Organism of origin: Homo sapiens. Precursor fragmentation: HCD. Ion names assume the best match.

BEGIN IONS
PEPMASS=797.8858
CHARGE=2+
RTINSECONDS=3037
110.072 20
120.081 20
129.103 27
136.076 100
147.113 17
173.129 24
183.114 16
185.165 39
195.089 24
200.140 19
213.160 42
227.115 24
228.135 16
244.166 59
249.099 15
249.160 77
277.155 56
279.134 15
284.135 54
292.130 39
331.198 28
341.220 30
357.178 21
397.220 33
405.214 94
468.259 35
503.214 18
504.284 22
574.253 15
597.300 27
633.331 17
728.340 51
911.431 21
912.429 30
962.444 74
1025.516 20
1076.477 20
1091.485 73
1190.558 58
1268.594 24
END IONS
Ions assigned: {"imm. Y": 136.076, "b(3)+": 405.214, "a(2)+": 249.160, "y(9)+": 962.444, "y(10)+": 1091.485, "y(11)+": 1190.558, "b(2)+": 277.155, "y(3)+": 284.135, "y(7)+": 728.340, "int YQ": 292.130, "y(5)+": 468.259, "y(4)+": 397.220, "y(6)+": 597.300, "y(2)+": 227.115, "int GH": 195.089, "b(4)+": 504.284, "int QVE": 357.178, "imm. H": 110.072, "int QV-CO": 200.140, "b(5)+": 633.331, "int QV": 228.135}
Interpretation: LYQVEYAMEAIGHA [near certain]
Modifications: none; Chemical formula: C72H107N17O22S; Calculated monoisotopic mass: 1593.7497 Da; Precursor mass error: +4.6 ppm; Backbone bonds with an ion: 10 of 13; From protein: Proteasome subunit alpha type-4 (PSMA4, P25789); Protein's organism: Homo sapiens; Order taken from the database: L1-Y2, Y6-A7, H13-A14